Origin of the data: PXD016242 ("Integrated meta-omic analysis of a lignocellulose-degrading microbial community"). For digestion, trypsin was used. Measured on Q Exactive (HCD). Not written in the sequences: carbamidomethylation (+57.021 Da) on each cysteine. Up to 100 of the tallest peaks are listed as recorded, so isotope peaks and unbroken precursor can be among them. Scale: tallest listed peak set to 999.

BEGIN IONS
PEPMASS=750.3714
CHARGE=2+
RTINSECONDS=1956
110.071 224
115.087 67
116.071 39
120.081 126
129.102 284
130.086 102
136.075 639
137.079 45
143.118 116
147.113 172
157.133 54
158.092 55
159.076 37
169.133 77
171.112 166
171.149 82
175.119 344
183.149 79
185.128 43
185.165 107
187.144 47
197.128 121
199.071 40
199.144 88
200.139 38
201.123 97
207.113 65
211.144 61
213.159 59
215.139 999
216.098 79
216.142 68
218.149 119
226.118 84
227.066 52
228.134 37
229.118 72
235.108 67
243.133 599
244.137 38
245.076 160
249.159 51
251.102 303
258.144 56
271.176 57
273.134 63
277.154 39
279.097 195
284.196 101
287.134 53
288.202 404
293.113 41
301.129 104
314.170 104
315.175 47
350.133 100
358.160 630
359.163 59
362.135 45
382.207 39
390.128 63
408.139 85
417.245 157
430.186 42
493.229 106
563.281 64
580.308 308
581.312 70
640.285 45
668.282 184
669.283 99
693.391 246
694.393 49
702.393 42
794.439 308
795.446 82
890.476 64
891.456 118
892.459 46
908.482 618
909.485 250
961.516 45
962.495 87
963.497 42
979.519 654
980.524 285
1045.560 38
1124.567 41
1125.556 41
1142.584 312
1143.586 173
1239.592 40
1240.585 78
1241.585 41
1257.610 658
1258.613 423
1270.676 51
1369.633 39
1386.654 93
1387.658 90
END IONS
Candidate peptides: {"LEDYANTLYELR": 0.99}
Mods: none
Molecular formula: C67H102N16O23
Error: -1.4 ppm
Bond coverage: 11 of 11
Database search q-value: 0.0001
Protein match: Phosphate acetyltransferase (pta, O52593)
Taxon: Acetivibrio thermocellus
Peak labels: 136.075 is Imm-Y | 137.079 is Imm-Y M+1 | 158.092 is y_1-NH3+ | 175.119 is y_1+ | 207.113 is internal YA-CO | 215.139 is a_2+ | 216.098 is internal NT | 216.142 is a_2+ M+1 | 227.066 is internal ED-H2O | 235.108 is internal YA | 243.133 is b_2+ | 244.137 is b_2+ M+1 | 245.076 is internal ED | 249.159 is internal LY-CO | 251.102 is internal DY-CO | 271.176 is y_2-NH3+ | 277.154 is internal LY | 279.097 is internal DY | 287.134 is internal ANT | 288.202 is y_2+ | 293.113 is internal YE | 350.133 is internal DYA | 358.160 is b_3+ | 359.163 is b_3+ M+1 | 390.128 is internal EDY-H2O | 408.139 is internal EDY | 417.245 is y_3+ | 563.281 is y_4-NH3+ | 580.308 is y_4+ | 581.312 is y_4+ M+1 | 693.391 is y_5+ | 694.393 is y_5+ M+1 | 794.439 is y_6+ | 795.446 is y_6+ M+1 | 890.476 is y_7-H2O+ | 891.456 is y_7-NH3+ | 892.459 is y_7-NH3+ M+1 | 908.482 is y_7+ | 909.485 is y_7+ M+1 | 961.516 is y_8-H2O+ | 962.495 is y_8-NH3+ | 963.497 is y_8-NH3+ M+1 | 979.519 is y_8+ | 980.524 is y_8+ M+1 | 1124.567 is y_9-H2O+ | 1125.556 is y_9-NH3+ | 1142.584 is y_9+ | 1143.586 is y_9+ M+1 | 1239.592 is y_10-H2O+ | 1240.585 is y_10-NH3+ | 1241.585 is y_10-NH3+ M+1 | 1257.610 is y_10+ | 1258.613 is y_10+ M+1 | 1369.633 is y_11-NH3+ | 1386.654 is y_11+ | 1387.658 is y_11+ M+1
Probably mixed in: HYFGYPITPQTEIAHYLAK [z=3] - 147.113 is y_1+ | 218.149 is y_2+ | 301.129 is b_2+ | 668.282 is b_5+ | 702.393 is y_6+ | 1045.560 is y_9+ | 1270.676 is y_11+